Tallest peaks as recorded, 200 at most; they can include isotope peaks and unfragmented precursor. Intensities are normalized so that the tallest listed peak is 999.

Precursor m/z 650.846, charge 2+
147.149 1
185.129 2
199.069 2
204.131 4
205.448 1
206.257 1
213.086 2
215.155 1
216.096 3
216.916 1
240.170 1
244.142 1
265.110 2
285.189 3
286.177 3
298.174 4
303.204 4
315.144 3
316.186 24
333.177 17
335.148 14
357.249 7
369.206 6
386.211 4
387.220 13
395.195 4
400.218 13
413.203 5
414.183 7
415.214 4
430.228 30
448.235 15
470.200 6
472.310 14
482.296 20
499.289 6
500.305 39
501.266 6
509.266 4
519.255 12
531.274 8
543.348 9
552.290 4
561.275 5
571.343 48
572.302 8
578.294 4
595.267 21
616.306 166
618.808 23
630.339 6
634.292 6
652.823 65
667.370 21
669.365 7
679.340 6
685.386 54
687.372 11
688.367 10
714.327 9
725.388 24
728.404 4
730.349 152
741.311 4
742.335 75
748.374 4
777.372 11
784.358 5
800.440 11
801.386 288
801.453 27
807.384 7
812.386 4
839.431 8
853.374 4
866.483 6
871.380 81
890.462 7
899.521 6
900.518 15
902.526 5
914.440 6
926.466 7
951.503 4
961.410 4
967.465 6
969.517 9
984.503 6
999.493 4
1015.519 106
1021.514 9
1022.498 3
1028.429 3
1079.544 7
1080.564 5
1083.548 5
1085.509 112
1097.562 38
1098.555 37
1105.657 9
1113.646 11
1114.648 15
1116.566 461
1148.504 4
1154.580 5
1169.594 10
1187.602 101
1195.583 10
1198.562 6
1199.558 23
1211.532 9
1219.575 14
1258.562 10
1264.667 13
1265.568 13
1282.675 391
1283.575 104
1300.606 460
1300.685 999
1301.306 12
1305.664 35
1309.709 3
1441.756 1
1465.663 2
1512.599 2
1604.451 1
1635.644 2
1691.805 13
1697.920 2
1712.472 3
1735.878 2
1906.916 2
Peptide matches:
1) IATK[+86.0368]ANPWEGK (90%)
Mods: hydroxyisobutyrylation on K4
Formula: C59H93N15O18
Calculated monoisotopic mass: 1299.6823 Da
Protein match: Aflatoxin B1 aldehyde reductase member 2 (Akr7a2, Q8CG76)
Position in protein: 110-120
Labelled peaks: b2 (185.129), y2 (204.131), b3 (286.177), y3 (333.177), ATK[+86.0368] internal (387.220), K[+86.0368]AN internal (400.218), PWEG internal (470.200), a4 (472.310), b4-H2O (482.296), b4 (500.305), TK[+86.0368]AN internal (501.266), y4 (519.255), a5 (543.348), b5 (571.343), y5 (616.306), b6-H2O (667.370), b6 (685.386), y6 (730.349), y7-NH3 (784.358), y7 (801.386), y8 (1015.519), b9-H2O (1079.544), b9 (1097.562), y9 (1116.566), b10 (1154.580), y10-H2O (1169.594), y10 (1187.602), prec (1300.685)

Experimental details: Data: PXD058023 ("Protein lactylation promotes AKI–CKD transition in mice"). Species of origin: Mus musculus. Sample conditions: material: kidney. Protein digestion was performed with trypsin. These spectra were measured on timsTOF Pro. Where isotope peaks gave a fragment's charge, it was converted to its singly charged m/z.